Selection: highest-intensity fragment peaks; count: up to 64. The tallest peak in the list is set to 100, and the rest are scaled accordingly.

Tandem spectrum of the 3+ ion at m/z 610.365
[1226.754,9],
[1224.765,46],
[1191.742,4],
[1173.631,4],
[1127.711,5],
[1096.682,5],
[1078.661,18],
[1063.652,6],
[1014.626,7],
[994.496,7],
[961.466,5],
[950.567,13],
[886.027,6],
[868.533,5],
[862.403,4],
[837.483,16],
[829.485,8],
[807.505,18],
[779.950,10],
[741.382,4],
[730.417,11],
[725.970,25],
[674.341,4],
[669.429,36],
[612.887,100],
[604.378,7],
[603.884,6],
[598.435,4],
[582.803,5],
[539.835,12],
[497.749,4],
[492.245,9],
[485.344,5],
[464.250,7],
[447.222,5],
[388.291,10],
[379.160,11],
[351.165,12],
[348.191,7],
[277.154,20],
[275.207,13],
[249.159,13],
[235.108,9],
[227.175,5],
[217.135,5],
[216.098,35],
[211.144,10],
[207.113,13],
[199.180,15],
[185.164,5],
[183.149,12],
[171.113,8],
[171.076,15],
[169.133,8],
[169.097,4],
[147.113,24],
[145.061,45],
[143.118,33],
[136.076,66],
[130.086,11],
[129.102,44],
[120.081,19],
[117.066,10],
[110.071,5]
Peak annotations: 117.066 is a2 | 129.102 is y1-H2O | 130.086 is y1-NH3 | 136.076 is imm(Y) | 145.061 is b2 | 147.113 is y1 | 183.149 is int. IP-CO | 199.180 is int. LI-CO | 207.113 is int. AY-CO | 211.144 is int. IP | 216.098 is b3 | 227.175 is int. LI | 235.108 is int. AY | 249.159 is int. YL-CO | 275.207 is y2 | 277.154 is int. YL | 348.191 is int. AYL | 351.165 is a4 | 379.160 is b4 | 388.291 is y3 | 464.250 is a5 | 492.245 is b5 | 603.884 is y10-H2O 2+ | 604.378 is y10-NH3 2+ | 612.887 is y10 2+ | 669.429 is y11 2+ | 725.970 is y12 2+ | 807.505 is y13 2+ | 1014.626 is y8 | 1127.711 is y9 | 1224.765 is y10
Best candidate: SGAYLIPLLERLDLKK, probability 99%
Elemental formula: C85H145N21O23
Intensity explained: 70%
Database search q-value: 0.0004
Neutral mass: 1828.073 Da
Residues the ladder does not order: S1-G2, L9-D13

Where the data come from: Species in the dataset: Homo sapiens and Mus musculus. The study asks what sacsin, the protein lost in the neurodegenerative ataxia ARSACS, does in neurons. Endogenous sacsin was immunoprecipitated from SH-SY5Y cells differentiated into neurons, with SACS knockout cells as the negative control, to find its interactors. Label-free proteomics compared cerebella of 5-month-old Sacs knockout and wild-type mice (3 each, each injected twice). The proteins had been digested by trypsin. The fragmentation method was HCD.